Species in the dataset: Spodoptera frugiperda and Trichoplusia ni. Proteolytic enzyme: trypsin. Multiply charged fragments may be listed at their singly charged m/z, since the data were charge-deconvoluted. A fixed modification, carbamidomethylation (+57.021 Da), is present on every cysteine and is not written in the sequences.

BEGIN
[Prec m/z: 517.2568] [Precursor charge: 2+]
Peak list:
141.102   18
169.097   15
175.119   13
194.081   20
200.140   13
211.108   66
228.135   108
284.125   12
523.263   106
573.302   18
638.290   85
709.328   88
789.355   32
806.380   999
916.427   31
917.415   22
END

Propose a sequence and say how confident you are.
VQPADSFNR, probability 0.99

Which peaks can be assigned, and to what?
* 175.119 = y1
* 523.263 = y4
* 638.290 = y5
* 709.328 = y6
* 806.380 = y7
* 228.135 = b2
* 789.355 = y7-NH3
* 916.427 = y8-H2O
* 917.415 = y8-NH3
* 211.108 = b2-NH3
* 200.140 = a2
* 141.102 = int(PA-CO)
* 169.097 = int(PA)
* 284.125 = int(PAD)

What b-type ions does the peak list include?
b2.

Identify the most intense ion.
Ion y7 is the peak at m/z 806.380: the last 7 residues (PADSFNR), charge 1+.